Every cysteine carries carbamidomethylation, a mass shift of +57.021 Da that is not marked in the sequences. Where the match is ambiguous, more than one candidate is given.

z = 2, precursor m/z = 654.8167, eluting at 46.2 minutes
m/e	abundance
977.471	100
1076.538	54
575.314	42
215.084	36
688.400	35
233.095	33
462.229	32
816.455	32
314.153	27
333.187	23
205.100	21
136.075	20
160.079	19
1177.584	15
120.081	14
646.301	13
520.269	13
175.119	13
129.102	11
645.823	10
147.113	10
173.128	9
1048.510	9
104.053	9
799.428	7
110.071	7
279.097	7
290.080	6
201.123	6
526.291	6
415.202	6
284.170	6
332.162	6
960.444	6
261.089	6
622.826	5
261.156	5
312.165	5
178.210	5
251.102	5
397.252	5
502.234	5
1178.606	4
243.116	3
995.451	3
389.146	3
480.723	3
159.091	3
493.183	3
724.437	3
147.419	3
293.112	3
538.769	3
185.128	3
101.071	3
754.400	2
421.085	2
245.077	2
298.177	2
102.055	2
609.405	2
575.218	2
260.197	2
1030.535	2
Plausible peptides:
1. MTVCQ[Deamidated]LIEGTR [99%]
Molecular formula: C53H93N15O19S2
Mass error: -1.9 ppm
Cleavages seen: 8 of 10
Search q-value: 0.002
Peak labels: [(977.471, "y(8)"), (1076.538, "y(9)"), (575.314, "y(5)"), (215.084, "b(2)-H2O"), (688.400, "y(6)"), (233.095, "b(2)"), (462.229, "y(4)"), (314.153, "b(3)-H2O"), (333.187, "y(3)"), (205.100, "a(2)"), (1177.584, "y(10)"), (646.301, "prec-NH3^2"), (175.119, "y(1)"), (173.128, "internal TV-CO"), (104.053, "immonium M"), (799.428, "y(7)-H2O"), (290.080, "internal CQ[Deamidated]"), (201.123, "internal TV"), (332.162, "b(3)"), (960.444, "y(8)-NH3"), (502.234, "internal VCQ[Deamidated]L"), (1178.606, "y(10) 13C"), (389.146, "internal VCQ[Deamidated]"), (480.723, "y(8)-NH3^2"), (538.769, "y(9)^2"), (102.055, "immonium E")]

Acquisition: The instrument in this experiment was Orbitrap Fusion ETD; ions were fragmented by HCD. These are synthetic peptides, not a digest.